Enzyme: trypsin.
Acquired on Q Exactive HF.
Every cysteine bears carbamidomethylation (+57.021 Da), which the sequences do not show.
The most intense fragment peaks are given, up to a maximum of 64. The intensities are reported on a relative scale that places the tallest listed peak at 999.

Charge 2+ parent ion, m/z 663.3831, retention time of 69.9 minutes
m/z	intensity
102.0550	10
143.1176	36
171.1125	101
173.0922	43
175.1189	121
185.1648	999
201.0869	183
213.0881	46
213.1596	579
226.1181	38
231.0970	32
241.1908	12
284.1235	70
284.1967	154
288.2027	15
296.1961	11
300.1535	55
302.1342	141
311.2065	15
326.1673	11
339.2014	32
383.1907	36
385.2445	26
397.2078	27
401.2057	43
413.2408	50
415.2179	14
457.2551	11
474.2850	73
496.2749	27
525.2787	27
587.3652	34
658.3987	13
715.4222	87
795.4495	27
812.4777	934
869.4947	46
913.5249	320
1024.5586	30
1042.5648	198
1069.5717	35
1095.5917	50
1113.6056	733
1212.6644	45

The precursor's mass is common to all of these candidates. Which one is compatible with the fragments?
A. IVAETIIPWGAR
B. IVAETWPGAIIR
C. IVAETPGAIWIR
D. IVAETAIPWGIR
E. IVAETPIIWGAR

Candidate C.

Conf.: 0.99
Peaks accounted for: y1 at 175.1189, y2 at 288.2027, y3 at 474.2850, y4 at 587.3652, y5 at 658.3987, y6 at 715.4222, y7 at 812.4777, y8 at 913.5249, y9 at 1042.5648, y10 at 1113.6056, y11 at 1212.6644, b2 at 213.1596, b3 at 284.1967, b4 at 413.2408, y3-NH3 at 457.2551, y7-NH3 at 795.4495, y9-H2O at 1024.5586, y10-H2O at 1095.5917, b5-H2O at 496.2749, a2 at 185.1648, a4 at 385.2445, int. VA-CO at 143.1176, int. VA at 171.1125, int. AE-CO at 173.0922, int. AE at 201.0869, int. ET-H2O at 213.0881, int. PGA at 226.1181, int. ET at 231.0970, int. AET-H2O at 284.1235, int. VAE at 300.1535, int. AET at 302.1342, int. PGAI at 339.2014, int. VAET at 401.2057, int. PGAIW at 525.2787, imm(E) at 102.0550